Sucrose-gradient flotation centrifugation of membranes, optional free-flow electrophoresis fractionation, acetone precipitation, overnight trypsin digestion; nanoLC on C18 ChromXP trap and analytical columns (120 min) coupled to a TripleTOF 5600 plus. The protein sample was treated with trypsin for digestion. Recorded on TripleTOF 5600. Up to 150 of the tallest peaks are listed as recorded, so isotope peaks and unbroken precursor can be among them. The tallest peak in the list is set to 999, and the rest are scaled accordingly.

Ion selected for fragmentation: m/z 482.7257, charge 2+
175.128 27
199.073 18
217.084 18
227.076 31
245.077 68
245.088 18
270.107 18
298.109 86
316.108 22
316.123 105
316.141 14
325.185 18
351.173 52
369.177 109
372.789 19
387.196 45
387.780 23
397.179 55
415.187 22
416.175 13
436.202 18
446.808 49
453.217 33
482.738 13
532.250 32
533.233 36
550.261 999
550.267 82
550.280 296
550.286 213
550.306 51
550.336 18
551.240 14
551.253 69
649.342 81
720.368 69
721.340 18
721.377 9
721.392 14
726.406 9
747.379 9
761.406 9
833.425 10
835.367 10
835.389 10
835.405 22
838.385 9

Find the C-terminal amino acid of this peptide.
R, that is, arginine.

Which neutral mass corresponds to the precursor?
963.437 Da, where the mass equals 2 times (m/z − 1.00728).

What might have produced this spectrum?
EDAVPYDR (almost certain)

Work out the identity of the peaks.
453.217 = y3 +YDR; 550.261 = y4 +P; 649.342 = y5 +V; 720.368 = y6 +A; 835.389 = y7 +D; 245.077 = b2 +ED; 316.108 = b3 +A; 415.187 = b4 +V; 532.250 = y4-H2O; 533.233 = y4-NH3; 298.109 = b3-H2O; 397.179 = b4-H2O; 217.084 = a2; 721.377 = y6 iso1

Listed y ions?
y3, y4, y5, y6 and y7.

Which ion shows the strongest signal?
That peak, m/z 550.261, is y4: the last 4 residues (PYDR), charge 1+.

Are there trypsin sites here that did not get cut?
The peptide contains none.

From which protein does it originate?
Fucosyltransferase (ZEAMMB73_Zm00001d050020, A0A1D6PZE1, Zea mays), residues 95 to 102; it is shared, with other genes numbering 8.